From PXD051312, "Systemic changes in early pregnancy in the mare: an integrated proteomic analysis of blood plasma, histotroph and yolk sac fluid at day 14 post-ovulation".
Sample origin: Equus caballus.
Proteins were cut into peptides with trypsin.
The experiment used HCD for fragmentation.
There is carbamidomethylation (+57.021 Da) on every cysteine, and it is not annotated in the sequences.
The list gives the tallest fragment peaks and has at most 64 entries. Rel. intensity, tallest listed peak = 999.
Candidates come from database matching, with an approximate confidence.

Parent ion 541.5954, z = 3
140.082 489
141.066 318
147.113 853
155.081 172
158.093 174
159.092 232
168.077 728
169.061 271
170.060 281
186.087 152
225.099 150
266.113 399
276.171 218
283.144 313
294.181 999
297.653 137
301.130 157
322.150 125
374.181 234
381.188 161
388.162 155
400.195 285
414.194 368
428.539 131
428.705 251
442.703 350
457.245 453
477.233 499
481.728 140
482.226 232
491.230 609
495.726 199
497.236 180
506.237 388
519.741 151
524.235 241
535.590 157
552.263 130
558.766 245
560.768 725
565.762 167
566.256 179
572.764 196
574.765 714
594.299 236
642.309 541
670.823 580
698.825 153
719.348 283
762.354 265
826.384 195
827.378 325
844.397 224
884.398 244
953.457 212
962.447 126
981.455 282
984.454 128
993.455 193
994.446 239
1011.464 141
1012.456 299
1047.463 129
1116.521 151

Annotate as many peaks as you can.
147.113 (y1), 155.081 (int GP), 158.093 (a2), 168.077 (b2-18), 169.061 (b2-17), 186.087 (b2), 225.099 (int SH), 266.113 (b3-17), 276.171 (y2-18), 283.144 (b3), 294.181 (y2), 297.653 (y4^2+), 301.130 (int HY), 322.150 (b4-18), 381.188 (b8-18^2+), 388.162 (int YSH), 414.194 (y6-17^2+), 457.245 (y3), 506.237 (b10-18^2+), 535.590 (precursor-18^3+), 574.765 (b11-18^2+), 594.299 (y4), 642.309 (y10^2+), 670.823 (y11^2+), 719.348 (y12^2+), 762.354 (b8-17), 826.384 (y6-18), 827.378 (y6-17), 844.397 (y6), 1011.464 (b10-18), 1012.456 (b10-17)

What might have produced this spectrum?
QGPGPARDYSHYFK
Confidence: high
Other possibilities: none